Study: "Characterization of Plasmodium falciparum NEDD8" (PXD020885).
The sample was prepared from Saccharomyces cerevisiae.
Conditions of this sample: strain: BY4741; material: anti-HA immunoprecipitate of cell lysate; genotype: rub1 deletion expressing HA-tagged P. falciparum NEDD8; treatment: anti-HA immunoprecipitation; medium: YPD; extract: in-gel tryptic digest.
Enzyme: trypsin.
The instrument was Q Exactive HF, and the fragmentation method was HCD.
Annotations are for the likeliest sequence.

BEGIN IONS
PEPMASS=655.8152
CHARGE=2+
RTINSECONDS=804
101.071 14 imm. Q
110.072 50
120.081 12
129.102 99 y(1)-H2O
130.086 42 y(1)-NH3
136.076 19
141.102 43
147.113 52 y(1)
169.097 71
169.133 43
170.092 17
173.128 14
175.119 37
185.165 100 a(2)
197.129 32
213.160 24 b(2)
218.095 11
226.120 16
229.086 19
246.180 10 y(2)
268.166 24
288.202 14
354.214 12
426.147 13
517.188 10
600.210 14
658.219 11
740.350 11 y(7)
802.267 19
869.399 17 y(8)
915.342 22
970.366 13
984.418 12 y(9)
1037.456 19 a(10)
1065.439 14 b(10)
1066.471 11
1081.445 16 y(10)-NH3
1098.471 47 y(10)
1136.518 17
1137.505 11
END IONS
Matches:
1) LVNDEASEGQVK plus a sodium ion in place of a proton (+21.982 Da), site not determined, probability 0.90
Neutral mass: 1309.616 Da